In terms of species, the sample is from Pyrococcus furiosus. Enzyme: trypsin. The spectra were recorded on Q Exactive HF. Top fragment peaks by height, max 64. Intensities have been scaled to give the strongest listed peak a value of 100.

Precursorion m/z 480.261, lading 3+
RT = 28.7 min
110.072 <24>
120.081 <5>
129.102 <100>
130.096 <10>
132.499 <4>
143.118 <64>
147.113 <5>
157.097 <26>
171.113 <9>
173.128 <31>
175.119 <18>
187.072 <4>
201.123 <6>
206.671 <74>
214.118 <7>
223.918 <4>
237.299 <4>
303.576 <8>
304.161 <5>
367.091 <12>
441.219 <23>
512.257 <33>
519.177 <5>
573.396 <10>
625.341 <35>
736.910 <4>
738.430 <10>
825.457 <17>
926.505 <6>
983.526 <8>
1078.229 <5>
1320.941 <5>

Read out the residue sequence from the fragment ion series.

The precursor is at m/z 480.261, its charge is 3+, and its neutral mass is 1437.761 Da.

y-ion ladder, read starting at the C-terminus, from H2O plus a proton (19.018):
y1 175.119: +156.101 = R
y2 304.161: +129.042 = E
y3 441.219: +137.058 = H
y4 512.257: +71.038 = A
y5 625.341: +113.084 = L/I
y6 738.430: +113.089 = L/I
y7 825.457: +87.027 = S
y8 926.505: +101.048 = T
y9 983.526: +57.021 = G
Difference between MH+ and the last y ion: 455.24 = an open gap

From a start of one proton (1.007), the b ions read from the N-terminal end:
b? 157.097: +156.090 = maybe R, or G + V; order not shown
b? 214.118: +57.021 = G

b 214.118 plus y 983.526 differs from the neutral mass plus two protons by 242.13 = maybe E + L/I, or K + N; order not shown

What the steps support is [gap 156.090]G[gap 242.13]GTSLLAHER; they leave the rest open. L is written for L/I.

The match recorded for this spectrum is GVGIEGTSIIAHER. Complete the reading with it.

156.090: GV, 156.090 by calculation
242.13: IE, 242.127 by calculation
Calculated mass 1437.758 Da; observed 1437.761 Da.

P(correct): 99%
Matched peaks: Imm-H 110.072 | a_2 129.102 | int. GI-CO 143.118 | b_2 157.097 | int. GI 171.113 | int. SI-CO 173.128 | y_1 175.119 | int. EG 187.072 | int. SI 201.123 | b_3 214.118 | y_2 304.161 | y_3 441.219 | y_4 512.257 | y_5 625.341 | y_6 738.430 | y_7 825.457 | y_8 926.505 | y_9 983.526